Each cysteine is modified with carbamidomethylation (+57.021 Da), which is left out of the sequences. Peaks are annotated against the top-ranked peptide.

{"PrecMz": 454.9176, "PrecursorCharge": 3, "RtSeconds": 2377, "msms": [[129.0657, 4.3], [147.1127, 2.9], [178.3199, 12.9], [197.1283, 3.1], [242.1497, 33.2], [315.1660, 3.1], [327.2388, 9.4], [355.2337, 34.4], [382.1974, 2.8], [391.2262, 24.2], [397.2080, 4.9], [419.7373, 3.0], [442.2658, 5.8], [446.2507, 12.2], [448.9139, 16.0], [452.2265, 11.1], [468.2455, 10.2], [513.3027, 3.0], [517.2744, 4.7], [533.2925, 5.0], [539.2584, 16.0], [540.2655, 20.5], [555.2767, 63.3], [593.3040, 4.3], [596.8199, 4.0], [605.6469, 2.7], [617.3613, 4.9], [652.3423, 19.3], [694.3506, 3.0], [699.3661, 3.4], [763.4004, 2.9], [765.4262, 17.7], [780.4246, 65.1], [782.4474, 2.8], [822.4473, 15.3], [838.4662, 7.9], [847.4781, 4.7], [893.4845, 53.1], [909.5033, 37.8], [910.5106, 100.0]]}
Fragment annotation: 147.1127 = y1 | 533.2925 = y5 | 517.2744 = z5 | 847.4781 = c7 | 448.9139 = precursor-H2O^3
Candidate: RLFINGESVAEK, 60% / anything else, 40%
Neutral mass: 1361.731 Da
Likely co-fragmented peptide: AGLLSASYK/2 at m/z 455.26, with 129.0657 = b2 | 242.1497 = b3 | 355.2337 = b4 | 397.2080 = y3 | 442.2658 = b5 | 468.2455 = y4 | 513.3027 = b6 | 555.2767 = y5 | 763.4004 = b8 | 838.4662 = y8

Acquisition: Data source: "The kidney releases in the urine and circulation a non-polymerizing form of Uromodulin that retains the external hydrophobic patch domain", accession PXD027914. Experimental condition: organism: Homo sapiens; method: Orbitrap Fusion Lumos, trypsin digest, EThcD. The enzyme used for digestion was trypsin. Ions fragmented via EThcD.